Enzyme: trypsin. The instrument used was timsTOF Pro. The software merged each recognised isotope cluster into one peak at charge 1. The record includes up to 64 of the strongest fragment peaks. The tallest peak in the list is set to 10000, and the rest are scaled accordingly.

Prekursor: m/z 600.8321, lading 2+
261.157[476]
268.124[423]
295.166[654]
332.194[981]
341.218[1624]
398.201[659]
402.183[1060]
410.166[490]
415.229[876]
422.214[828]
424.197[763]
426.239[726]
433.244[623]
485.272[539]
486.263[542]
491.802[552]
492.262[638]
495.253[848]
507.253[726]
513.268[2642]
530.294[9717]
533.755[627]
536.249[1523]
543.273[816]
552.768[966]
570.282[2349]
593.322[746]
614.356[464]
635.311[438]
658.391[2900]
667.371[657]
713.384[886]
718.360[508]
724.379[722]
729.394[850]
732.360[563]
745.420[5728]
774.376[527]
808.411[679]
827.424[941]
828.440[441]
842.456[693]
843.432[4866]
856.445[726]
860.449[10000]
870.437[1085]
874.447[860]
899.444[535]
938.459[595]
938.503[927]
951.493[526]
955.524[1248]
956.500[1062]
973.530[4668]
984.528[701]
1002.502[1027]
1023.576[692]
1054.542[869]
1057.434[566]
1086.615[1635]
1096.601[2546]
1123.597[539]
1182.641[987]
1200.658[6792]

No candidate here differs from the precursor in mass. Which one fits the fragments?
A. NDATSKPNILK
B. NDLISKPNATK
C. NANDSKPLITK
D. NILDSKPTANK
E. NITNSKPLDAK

NILDSKPTANK, listed as D. Per candidate, the matched b and y ions number 2 for A, 7 for B, 2 for C, 12 for D and 4 for E.

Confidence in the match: 0.99
Labelled peaks:
860.449: y8+
530.294: y5+
1200.658: parent+
745.420: y7+
843.432: y8-NH3+
973.530: y9+
658.391: y6+
513.268: y5-NH3+
1086.615: y10+
341.218: b3+
955.524: y9-H2O+
956.500: y9-NH3+
332.194: y3+
415.229: y4-H2O+
1054.542: b10+
422.214: y8-NH3++
543.273: b5+
426.239: b8-H2O++
433.244: y4+
261.157: y2+